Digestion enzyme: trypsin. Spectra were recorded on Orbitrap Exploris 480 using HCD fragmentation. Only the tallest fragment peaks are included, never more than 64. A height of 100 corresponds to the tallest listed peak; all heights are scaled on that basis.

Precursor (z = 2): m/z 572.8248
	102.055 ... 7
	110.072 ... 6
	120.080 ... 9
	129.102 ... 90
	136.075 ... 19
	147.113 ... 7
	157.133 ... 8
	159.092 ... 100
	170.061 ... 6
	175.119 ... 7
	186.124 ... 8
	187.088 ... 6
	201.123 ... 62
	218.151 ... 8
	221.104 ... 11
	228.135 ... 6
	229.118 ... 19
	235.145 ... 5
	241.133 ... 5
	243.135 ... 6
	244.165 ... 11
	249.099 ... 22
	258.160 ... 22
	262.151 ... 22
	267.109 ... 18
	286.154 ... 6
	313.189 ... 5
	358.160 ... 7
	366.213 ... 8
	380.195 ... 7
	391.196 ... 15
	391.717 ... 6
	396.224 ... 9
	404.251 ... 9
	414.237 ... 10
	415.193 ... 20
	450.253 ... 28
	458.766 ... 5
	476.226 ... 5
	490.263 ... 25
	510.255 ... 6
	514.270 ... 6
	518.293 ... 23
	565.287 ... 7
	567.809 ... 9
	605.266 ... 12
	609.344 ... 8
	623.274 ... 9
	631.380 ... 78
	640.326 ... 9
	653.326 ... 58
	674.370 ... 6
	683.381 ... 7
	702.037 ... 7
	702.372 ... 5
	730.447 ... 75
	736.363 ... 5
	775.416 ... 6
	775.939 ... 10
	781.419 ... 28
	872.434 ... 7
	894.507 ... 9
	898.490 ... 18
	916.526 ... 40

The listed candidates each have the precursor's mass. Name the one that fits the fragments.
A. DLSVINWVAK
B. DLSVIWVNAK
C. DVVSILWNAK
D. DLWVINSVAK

Best fit: D

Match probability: 0.99
Ions assigned: 159.092 immonium W | 129.102 y1-H2O | 631.380 y6 | 730.447 y7 | 201.123 a2 | 916.526 y8 | 450.253 y8-NH3^2 | 518.293 y5 | 258.160 int. WV-CO | 415.193 b3 | 229.118 b2 | 414.237 int. VINS | 404.251 y4 | 218.151 y2 | 609.344 b5-H2O | 147.113 y1 | 228.135 int. IN | 286.154 int. WV | 514.270 b4 | 458.766 y8^2